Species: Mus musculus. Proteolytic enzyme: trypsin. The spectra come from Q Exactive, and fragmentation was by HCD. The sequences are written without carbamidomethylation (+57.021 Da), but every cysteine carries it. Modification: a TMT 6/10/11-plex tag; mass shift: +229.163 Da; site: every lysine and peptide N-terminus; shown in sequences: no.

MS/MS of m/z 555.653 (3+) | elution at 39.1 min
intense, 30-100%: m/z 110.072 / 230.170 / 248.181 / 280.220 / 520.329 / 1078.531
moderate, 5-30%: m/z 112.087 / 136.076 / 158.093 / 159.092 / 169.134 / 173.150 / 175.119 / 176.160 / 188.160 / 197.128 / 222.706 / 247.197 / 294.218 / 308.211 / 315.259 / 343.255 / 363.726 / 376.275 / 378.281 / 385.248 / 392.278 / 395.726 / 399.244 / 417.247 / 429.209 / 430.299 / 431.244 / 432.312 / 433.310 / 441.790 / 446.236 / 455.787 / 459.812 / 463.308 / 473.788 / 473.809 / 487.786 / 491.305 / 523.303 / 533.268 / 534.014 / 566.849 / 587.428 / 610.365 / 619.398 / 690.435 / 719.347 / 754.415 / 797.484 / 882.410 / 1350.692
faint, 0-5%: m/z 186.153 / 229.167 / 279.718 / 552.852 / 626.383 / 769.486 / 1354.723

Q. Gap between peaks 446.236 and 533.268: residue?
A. Taking the difference yields 87.032, in agreement with serine (S), residue mass 87.032.

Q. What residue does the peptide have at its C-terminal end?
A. Arginine, R.

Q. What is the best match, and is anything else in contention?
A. KPVYWSPSSR
Estimated confidence: almost certain, 99%
Alternative assignments: none in contention

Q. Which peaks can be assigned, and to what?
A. 230.170: tag ion, 1078.531: y9, 175.119: y1, 473.809: b4 2+, 294.218: b1 2+, 392.278: b3 2+, 587.428: b1, 882.410: y7, 446.236: y4, 719.347: y6, 610.365: b6 2+, 429.209: y4-NH3, 533.268: y5, 159.092: W immonium, 136.076: Y immonium, 566.849: b5 2+, 112.087: R-NH3 immonium, 158.093: y1-NH3

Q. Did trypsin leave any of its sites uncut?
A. Missed cleavages: none.

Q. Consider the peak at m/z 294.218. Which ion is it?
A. Peak m/z 294.218 -> b1 2+: the first residue (K), charge 2+.

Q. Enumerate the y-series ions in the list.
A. y1, y4, y5, y6, y7 and y9.

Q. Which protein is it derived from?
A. Isoleucine--tRNA ligase, mitochondrial (Iars2, Q8BIJ6), residues 241 to 250.